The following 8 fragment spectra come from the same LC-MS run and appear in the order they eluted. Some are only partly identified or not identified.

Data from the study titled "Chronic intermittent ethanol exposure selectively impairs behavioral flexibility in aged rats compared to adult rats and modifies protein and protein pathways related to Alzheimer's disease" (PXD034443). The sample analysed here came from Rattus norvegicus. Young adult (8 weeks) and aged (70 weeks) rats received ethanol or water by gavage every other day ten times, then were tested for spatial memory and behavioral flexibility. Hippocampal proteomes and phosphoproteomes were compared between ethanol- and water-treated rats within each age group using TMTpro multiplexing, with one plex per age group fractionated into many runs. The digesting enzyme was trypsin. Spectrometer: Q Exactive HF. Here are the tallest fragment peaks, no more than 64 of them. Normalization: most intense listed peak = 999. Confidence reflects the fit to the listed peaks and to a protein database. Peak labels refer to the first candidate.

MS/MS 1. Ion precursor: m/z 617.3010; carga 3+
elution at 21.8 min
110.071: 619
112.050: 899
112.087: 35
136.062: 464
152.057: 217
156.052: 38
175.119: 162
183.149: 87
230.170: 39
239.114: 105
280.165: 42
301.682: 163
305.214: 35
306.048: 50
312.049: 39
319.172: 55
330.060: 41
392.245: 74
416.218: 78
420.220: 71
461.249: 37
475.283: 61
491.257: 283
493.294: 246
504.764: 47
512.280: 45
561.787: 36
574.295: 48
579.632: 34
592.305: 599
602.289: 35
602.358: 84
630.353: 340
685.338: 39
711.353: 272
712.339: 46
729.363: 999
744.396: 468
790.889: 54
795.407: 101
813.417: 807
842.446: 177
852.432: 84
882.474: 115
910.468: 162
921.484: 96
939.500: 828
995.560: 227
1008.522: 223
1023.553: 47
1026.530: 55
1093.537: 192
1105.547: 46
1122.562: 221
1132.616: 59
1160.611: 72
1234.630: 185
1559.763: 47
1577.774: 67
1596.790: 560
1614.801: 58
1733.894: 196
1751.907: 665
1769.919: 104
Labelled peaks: 175.12 (y1 +R), 319.17 (y3 +GS), 420.22 (y4 +T), 491.26 (y5 +A), 592.31 (y6 +T), 729.36 (y7 +H), 842.45 (y8 +I), 939.50 (y9 +P), 392.25 (b1 +[TMTpro]-S), 493.29 (b2 +T), 630.35 (b3 +H), 744.40 (b4 +N), 574.30 (y6-H2O), 711.35 (y7-H2O), 712.34 (y7-NH3), 921.48 (y9-H2O), 461.25 (y9-H2O++), 1008.52 (y10-H3PO4), 504.76 (y10-H3PO4++), 1122.56 (y11-H3PO4), 561.79 (y11-H3PO4++), 475.28 (b2-H2O), 813.42 (b5-H3PO4), 910.47 (b6-H3PO4), 1023.55 (b7-H3PO4), 512.28 (b7-H3PO4++), 1160.61 (b8-H3PO4), 602.36 (a3), 239.11 (int(TH)), 110.07 (H immonium), 112.09 (R-NH3 immonium), 305.21 (intact tag)
Ranked matches:
#1 [TMTpro]-STHNS[Phospho]PIHTATGSR, 0.99
Chemical formula: C67[13C]7H122N23[15N]2O28P
Backbone bonds with an ion: 12 of 13

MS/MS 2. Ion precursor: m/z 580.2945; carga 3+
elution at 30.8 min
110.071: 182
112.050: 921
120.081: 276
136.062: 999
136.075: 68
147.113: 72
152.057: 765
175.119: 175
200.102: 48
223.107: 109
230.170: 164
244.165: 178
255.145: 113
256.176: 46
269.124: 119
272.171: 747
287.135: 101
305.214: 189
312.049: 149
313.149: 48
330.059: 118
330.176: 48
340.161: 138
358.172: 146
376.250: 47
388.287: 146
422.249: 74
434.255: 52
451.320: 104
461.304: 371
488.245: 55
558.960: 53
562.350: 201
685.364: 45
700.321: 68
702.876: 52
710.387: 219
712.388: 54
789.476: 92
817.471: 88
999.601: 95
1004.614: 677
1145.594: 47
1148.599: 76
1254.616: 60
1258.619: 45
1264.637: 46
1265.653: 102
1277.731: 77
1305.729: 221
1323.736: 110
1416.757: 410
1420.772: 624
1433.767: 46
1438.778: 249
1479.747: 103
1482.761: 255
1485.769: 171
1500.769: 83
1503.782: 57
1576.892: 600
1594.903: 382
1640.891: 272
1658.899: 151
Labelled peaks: 175.12 (y1 +R), 272.17 (y2 +P), 488.25 (y4 +SE), 376.25 (b1 +[TMTpro]-A), 255.15 (y2-NH3), 1265.65 (y8-H3PO4), 685.36 (b7-H3PO4++), 1500.77 (b8-CH4SO), 558.96 (p-CH4SO+++), 305.21 (intact tag)
Ranked matches:
#1 [TMTpro]-AK[TMTpro]S[Phospho]EM[Oxidation]SEPR, 0.80
#2 [TMTpro]-AK[TMTpro]SEM[Oxidation]S[Phospho]EPR, 0.10

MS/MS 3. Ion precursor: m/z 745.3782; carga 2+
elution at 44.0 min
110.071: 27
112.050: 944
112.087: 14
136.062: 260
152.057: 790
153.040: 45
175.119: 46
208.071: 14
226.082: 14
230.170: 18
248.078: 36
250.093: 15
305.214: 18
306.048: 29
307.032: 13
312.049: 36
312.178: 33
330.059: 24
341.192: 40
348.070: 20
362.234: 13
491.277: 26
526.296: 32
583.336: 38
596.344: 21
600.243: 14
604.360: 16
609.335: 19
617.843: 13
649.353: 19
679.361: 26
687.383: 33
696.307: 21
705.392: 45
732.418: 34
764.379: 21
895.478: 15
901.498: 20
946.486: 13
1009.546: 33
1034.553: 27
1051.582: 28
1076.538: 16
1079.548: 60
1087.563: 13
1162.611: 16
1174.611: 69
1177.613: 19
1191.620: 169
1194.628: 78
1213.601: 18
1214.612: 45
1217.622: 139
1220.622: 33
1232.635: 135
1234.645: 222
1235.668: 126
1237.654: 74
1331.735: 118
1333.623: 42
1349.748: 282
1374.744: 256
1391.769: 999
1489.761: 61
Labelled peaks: 175.12 (y1 +R), 362.23 (b1 +[TMTpro]-G), 491.28 (b2 +E), 604.36 (b3 +L), 732.42 (b4 +Q), 895.48 (b5 +Y), 1051.58 (b6 +R), 526.30 (b6++), 341.19 (y3-H3PO4), 901.50 (y7-H3PO4), 1034.55 (b6-NH3), 609.34 (b8-H3PO4++), 112.09 (R-NH3 immonium), 305.21 (intact tag)
Ranked matches:
#1 [TMTpro]-GELQYRPS[Phospho]R, 0.90
Chemical formula: C55[13C]7H102N17[15N]2O21P
Backbone bonds with an ion: 7 of 8

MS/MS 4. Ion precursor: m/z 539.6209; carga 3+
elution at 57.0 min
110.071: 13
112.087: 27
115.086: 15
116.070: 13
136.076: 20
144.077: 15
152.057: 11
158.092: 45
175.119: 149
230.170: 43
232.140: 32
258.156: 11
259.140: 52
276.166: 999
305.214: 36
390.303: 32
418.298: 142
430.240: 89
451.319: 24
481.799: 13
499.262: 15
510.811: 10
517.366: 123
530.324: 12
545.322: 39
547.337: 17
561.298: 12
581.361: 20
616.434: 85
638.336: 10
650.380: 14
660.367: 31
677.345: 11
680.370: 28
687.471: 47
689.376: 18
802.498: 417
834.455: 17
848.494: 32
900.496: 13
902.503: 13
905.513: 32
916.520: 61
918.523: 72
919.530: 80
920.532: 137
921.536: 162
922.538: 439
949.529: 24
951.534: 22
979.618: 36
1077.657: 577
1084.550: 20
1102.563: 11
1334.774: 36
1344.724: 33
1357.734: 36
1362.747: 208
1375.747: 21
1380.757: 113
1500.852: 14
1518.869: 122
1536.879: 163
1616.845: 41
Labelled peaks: 175.12 (y1 +R), 430.24 (y4 +PSA), 418.30 (b1 +[TMTpro]-I), 581.36 (b2 +Y), 510.81 (b6++), 158.09 (y1-NH3), 499.26 (y5-H3PO4), 650.38 (b3-H2O), 545.32 (b7-H3PO4++), 677.35 (b9-H2O++), 390.30 (a1), 1616.85 (p), 112.09 (R-NH3 immonium), 136.08 (Y immonium), 305.21 (intact tag)
Ranked matches:
#1 [TMTpro]-IYSPVRS[Phospho]PSAR, 0.85
Chemical formula: C62[13C]7H115N18[15N]2O22P
Backbone bonds with an ion: 5 of 10

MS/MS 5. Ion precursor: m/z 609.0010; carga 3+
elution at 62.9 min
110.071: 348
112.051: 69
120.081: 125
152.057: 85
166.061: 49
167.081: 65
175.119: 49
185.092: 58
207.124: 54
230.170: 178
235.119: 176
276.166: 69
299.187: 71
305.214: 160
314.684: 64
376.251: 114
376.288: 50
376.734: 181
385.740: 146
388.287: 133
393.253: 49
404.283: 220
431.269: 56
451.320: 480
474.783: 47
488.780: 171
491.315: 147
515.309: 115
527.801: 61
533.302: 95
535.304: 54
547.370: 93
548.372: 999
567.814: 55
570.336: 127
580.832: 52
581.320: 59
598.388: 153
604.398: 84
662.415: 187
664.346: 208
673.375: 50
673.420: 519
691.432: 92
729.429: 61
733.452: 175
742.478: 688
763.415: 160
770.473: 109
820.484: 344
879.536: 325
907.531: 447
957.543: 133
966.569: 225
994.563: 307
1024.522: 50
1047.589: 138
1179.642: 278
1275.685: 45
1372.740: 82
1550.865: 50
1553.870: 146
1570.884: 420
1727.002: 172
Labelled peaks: 451.32 (y1 +K[TMTpro]), 548.37 (y2 +P), 662.42 (y3 +N), 733.45 (y4 +A), 820.48 (y5 +S), 957.54 (y6 +H), 527.80 (y7++ +P), 404.28 (b1 +[TMTpro]-V), 491.32 (b2 +S), 604.40 (b3 +L), 673.42 (b4-H3PO4), 770.47 (b5-H3PO4), 907.53 (b6-H3PO4), 994.56 (b7-H3PO4), 533.30 (b8-H3PO4++), 1179.64 (b9-H3PO4), 376.29 (a1), 207.12 (int(PH-CO)), 235.12 (int(PH)), 110.07 (H immonium), 305.21 (intact tag)
Ranked matches:
#1 [TMTpro]-VSLS[Phospho]PHSANPK[TMTpro], 0.99
Chemical formula: C65[13C]14H132N17[15N]4O25P
Backbone bonds with an ion: 10 of 10

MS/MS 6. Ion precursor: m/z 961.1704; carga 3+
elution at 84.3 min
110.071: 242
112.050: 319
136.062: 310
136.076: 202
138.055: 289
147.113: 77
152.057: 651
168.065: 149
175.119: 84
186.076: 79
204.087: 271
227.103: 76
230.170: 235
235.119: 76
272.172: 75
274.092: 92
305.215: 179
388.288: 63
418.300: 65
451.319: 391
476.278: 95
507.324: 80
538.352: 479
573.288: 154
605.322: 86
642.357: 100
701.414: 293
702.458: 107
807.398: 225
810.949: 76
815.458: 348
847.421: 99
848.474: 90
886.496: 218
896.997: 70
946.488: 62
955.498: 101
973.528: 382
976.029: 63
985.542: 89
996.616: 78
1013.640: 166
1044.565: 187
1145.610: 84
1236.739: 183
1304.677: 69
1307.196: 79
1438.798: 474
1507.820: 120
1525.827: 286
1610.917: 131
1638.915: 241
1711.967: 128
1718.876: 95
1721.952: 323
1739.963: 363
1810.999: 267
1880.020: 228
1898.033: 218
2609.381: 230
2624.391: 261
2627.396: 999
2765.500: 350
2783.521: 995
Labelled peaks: 451.32 (y1 +K[TMTpro]), 538.35 (y2 +S), 701.41 (y3 +Y), 815.46 (y4 +N), 886.50 (y5 +A), 973.53 (y6 +S), 1044.57 (y7 +A), 1145.61 (y8 +T), 418.30 (b1 +[TMTpro]-L), 702.46 (b3 +QR), 1013.64 (b6 +PLT), 507.32 (b6++), 996.62 (b6-NH3), 1236.74 (b9-H3PO4), 1438.80 (b11-H3PO4), 1525.83 (b12-H3PO4), 1638.92 (b13-H3PO4), 1718.88 (b13-H2O), 1739.96 (b14-H3PO4), 1811.00 (b15-H3PO4), 1898.03 (b16-H3PO4), 955.50 (p-NH3+++), 136.08 (Y immonium), 305.22 (intact tag)
Ranked matches:
#1 [TMTpro]-LQRPLTPGS[Phospho]SDSLTASANYSK[TMTpro], 0.65
#2 [TMTpro]-LQRPLTPGSS[Phospho]DSLTASANYSK[TMTpro], 0.30
#3 [TMTpro]-LQRPLTPGSSDS[Phospho]LTASANYSK[TMTpro], 0.05

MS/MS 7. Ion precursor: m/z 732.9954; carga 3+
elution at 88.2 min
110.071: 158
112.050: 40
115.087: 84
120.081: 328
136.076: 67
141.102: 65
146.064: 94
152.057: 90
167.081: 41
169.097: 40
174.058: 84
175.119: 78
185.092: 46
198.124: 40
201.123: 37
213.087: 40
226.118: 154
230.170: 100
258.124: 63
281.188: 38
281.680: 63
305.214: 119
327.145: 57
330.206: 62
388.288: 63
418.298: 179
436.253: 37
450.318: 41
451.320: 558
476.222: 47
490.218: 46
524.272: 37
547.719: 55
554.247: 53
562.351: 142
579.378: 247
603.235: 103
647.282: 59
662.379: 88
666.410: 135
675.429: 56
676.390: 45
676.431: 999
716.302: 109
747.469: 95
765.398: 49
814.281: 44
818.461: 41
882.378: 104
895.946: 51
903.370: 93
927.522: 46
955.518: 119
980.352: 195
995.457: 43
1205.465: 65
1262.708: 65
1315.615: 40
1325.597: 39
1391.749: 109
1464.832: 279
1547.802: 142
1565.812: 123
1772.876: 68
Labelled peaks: 451.32 (y1 +K[TMTpro]), 579.38 (y2 +Q), 676.43 (y3 +P), 747.47 (y4 +A), 174.06 (b1 +[Acetyl]-M), 647.28 (b5), 814.28 (b6 +S[Phospho]), 562.35 (y2-NH3), 281.68 (y2-NH3++), 330.21 (y3-NH3++), 716.30 (b6-H3PO4), 980.35 (b8-H3PO4), 1205.47 (b10-H3PO4), 603.24 (b10-H3PO4++), 146.06 (a1), 141.10 (int(AP-CO)), 169.10 (int(AP)), 198.12 (int(PQ-CO)), 226.12 (int(PQ)), 120.08 (F immonium), 305.21 (intact tag)
Ranked matches:
#1 [Acetyl]-METSRS[Phospho]PS[Phospho]PQFAPQK[TMTpro], 0.90
Chemical formula: C82[13C]7H144N22[15N]2O34P2S
Backbone bonds with an ion: 7 of 14

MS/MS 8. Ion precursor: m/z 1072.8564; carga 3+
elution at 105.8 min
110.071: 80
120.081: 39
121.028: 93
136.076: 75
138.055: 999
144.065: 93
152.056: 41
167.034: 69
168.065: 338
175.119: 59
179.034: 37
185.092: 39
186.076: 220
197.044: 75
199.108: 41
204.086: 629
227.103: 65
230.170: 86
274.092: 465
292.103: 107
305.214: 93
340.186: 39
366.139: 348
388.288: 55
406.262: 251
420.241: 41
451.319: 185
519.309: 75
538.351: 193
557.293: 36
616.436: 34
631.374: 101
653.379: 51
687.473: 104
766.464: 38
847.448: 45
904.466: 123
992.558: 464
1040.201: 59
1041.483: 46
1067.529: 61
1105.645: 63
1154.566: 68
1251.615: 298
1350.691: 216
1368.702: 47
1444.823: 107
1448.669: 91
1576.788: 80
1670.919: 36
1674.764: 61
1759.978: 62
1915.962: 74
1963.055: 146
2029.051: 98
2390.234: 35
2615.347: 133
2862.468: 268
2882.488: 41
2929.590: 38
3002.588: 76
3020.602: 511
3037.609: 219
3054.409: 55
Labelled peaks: 451.32 (y1 +K[TMTpro]), 538.35 (y2 +S), 653.38 (y3 +D), 766.46 (y4 +L), 992.56 (y6 +PE), 1105.65 (y7 +L), 1444.82 (y10 +PEL), 1670.92 (y12 +PE), 406.26 (b1 +[TMTpro]-T), 631.37 (b3 +PQ), 557.29 (b7-H3PO4++), 1448.67 (b10-H3PO4), 1674.76 (b12-H3PO4), 1040.20 (p-H3PO4+++), 305.21 (intact tag)
Ranked matches:
#1 [TMTpro]-TPQPC[Carbamidomethyl]S[Phospho]RPAS[Phospho]PEPELLPELDSK[TMTpro], 0.99
Chemical formula: C121[13C]14H222N30[15N]4O49P2S
Backbone bonds with an ion: 10 of 21